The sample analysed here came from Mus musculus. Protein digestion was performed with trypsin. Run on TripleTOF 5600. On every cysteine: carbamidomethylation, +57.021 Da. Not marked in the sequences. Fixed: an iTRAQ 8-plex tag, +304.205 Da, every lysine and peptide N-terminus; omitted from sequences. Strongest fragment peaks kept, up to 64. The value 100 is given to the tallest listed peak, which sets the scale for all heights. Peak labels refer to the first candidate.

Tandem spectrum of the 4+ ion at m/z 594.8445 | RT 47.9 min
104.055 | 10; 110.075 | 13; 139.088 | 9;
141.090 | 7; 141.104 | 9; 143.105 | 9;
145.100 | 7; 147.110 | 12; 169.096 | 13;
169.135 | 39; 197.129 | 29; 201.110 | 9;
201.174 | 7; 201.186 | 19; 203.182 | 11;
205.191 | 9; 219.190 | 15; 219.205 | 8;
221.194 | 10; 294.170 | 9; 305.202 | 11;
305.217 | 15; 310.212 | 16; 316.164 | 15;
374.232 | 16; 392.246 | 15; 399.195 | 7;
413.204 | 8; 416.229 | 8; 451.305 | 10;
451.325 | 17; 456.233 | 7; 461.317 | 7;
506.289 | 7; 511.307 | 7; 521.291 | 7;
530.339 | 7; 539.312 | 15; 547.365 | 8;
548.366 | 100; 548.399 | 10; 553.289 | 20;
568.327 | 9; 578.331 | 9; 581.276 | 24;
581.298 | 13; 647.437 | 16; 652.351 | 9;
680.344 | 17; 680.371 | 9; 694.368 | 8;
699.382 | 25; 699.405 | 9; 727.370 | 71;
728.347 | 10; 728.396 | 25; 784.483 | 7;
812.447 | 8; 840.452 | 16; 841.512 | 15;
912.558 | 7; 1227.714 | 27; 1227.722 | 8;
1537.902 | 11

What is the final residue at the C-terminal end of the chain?
K (lysine).

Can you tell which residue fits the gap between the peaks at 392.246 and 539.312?
Peak-to-peak difference 147.066; matches phenylalanine (F), residue mass 147.068.

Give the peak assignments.
451.325 (y1), 548.366 (y2), 647.437 (y3), 784.483 (y4), 841.512 (y5), 912.558 (y6), 1227.714 (y9), 392.246 (b1), 539.312 (b2), 727.370 (b4), 840.452 (b5), 578.331 (b3-18), 699.382 (a4), 310.212 (int IPV), 316.164 (int PAF), 104.055 (M immonium)

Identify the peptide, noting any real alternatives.
SFGMIPVLPAFAGHVPK (0.99)

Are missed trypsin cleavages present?
Missed sites: 0.

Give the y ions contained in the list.
y1, y2, y3, y4, y5, y6 and y9.

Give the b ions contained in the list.
b1, b2, b4 and b5.

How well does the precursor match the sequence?
The expected m/z is 594.8485, making the error -6.7 ppm.